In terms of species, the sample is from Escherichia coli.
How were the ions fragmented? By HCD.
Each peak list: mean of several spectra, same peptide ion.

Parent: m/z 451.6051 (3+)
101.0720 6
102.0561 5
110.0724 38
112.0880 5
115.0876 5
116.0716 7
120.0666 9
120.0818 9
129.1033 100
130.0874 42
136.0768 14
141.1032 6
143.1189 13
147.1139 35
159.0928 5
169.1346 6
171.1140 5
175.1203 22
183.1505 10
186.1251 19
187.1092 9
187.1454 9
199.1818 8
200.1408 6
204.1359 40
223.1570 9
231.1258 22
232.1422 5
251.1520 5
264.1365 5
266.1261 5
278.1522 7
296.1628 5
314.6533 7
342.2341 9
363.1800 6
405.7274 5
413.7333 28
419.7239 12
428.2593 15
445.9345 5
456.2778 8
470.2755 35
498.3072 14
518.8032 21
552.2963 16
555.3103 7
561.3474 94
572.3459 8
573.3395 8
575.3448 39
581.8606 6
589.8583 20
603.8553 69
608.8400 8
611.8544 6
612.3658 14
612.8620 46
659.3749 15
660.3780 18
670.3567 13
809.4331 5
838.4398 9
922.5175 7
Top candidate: LLRDGDRLPIGK
Match confidence: 99%
Next best: none found
Modified residues: none | Formula: C59H105N19O17 | Calculated monoisotopic mass: 1351.7936 Da | Matched intensity: 49%
Ions assigned: 129.1033 (y1-H2O), 603.8553 (b11(2+)), 130.0874 (y1-NH3), 204.1359 (y2), 575.3448 (b10(2+)), 147.1139 (y1), 470.2755 (b8(2+)), 413.7333 (b7(2+)), 518.8032 (b9(2+)), 186.1251 (y2-H2O), 428.2593 (y8(2+)), 498.3072 (b4), 670.3567 (b6), 187.1092 (y2-NH3), 342.2341 (y6(2+)), 199.1818 (a2), 922.5175 (b8-NH3), 611.8544 (y11-NH3(2+)), 445.9345 (precursor-NH3(3+)), 809.4331 (b7-NH3), 112.0880 (immonium R-NH3)